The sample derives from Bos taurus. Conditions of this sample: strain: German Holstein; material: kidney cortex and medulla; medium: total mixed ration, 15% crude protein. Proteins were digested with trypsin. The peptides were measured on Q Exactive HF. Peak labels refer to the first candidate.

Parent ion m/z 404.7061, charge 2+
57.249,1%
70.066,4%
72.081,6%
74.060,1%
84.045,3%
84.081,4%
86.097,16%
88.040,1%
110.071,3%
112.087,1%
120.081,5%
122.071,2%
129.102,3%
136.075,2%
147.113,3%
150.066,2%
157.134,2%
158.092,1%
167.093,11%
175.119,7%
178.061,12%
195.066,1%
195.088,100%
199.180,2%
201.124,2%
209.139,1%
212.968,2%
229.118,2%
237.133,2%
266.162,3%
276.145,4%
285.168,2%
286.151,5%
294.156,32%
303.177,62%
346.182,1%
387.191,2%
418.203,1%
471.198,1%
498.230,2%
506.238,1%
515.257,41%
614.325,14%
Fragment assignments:
immonium P: 70.066
immonium V: 72.081
immonium Q-NH3: 84.045
immonium D: 88.040
immonium H: 110.071
immonium R-NH3: 112.087
y1-NH3: 158.092
a2: 167.093
y1: 175.119
b2: 195.088
internal HV-CO: 209.139
internal HV: 237.133
a3: 266.162
b3-H2O: 276.145
y2-H2O: 285.168
y2-NH3: 286.151
b3: 294.156
y2: 303.177
y3: 418.203
y4-NH3: 498.230
b5: 506.238
y4: 515.257
y5: 614.325
Best match: GHVPDQR (confidence 0.99)
PTMs: none
Precursor error: -1.4 ppm
Backbone bonds with an ion: 5 of 6
From protein: Phosphoenolpyruvate carboxykinase [GTP], mitochondrial (PCK2, F1MDS3)
Measured neutral mass: 807.398 Da
Residues the ladder does not order: G1-H2